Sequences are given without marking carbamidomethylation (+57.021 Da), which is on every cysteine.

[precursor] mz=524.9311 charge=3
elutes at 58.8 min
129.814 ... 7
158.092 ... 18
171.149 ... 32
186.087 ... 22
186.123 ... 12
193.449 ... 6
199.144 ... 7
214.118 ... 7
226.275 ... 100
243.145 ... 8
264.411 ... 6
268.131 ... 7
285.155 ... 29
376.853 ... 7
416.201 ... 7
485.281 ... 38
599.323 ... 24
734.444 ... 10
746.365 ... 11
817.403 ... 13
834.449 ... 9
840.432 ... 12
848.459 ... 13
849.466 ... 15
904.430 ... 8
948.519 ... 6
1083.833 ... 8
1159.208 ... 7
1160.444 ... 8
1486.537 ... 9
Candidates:
  NAVVGDLSAM(ox)NPGGVR	good, 90%
Formula: C64H109N21O23S; Monoisotopic mass: 1571.7726 Da; Intensity explained: 42%; Backbone bonds with an ion: 7 of 15; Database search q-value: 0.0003; Source protein: Serine hydroxymethyltransferase (CHLRE_06g293950v5, A0A2K3DQH9); Protein's organism: Chlamydomonas reinhardtii
Marked peaks: 485.281 [y5] | 285.155 [b3] | 599.323 [y6] | 186.087 [b2] | 158.092 [a2] | 817.403 [y8] | 840.432 [y9-CH4SO] | 746.365 [y7] | 243.145 [y5²⁺] | 904.430 [y9] | 214.118 [int GGV] | 268.131 [b3-NH3]

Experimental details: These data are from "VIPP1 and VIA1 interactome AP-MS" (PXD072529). Species in the dataset: Synechocystis sp. PCC 6803 and Chlamydomonas reinhardtii. Sample details: extract: co-immunoprecipitation eluate, in-gel trypsin digest. The protease here was trypsin. The fragments were produced by HCD.